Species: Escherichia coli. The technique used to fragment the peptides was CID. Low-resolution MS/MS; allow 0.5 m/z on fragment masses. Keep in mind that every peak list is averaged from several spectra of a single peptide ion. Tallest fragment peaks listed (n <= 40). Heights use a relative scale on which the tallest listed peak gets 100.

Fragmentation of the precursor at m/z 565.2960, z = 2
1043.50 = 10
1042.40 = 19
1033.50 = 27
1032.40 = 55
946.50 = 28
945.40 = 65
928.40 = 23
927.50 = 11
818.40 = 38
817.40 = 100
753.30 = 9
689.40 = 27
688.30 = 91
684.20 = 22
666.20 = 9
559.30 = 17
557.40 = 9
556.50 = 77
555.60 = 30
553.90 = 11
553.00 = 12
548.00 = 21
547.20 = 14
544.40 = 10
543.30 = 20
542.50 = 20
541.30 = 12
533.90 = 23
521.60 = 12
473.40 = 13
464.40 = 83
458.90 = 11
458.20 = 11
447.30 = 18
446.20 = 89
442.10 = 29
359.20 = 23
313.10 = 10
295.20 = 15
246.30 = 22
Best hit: PSQEELSIAR, confident
Elemental formula: C47H80N14O18
Calculated monoisotopic mass: 1128.5775 Da
Intensity explained: 68%
Cleavages seen: 7 of 9
Assigned peaks:
  313.10 b3
  359.20 y3
  442.10 b4
  446.20 y4
  447.30 y4 iso1
  473.40 y8^2+
  541.30 y5-18
  556.50 precursor-18^2+
  559.30 y5
  666.20 b6-18
  684.20 b6
  688.30 y6
  689.40 y6 iso1
  753.30 b7-18
  817.40 y7
  818.40 y7 iso1
  928.40 y8-17
  945.40 y8
  946.50 y8 iso1
  1032.40 y9
  1033.50 y9 iso1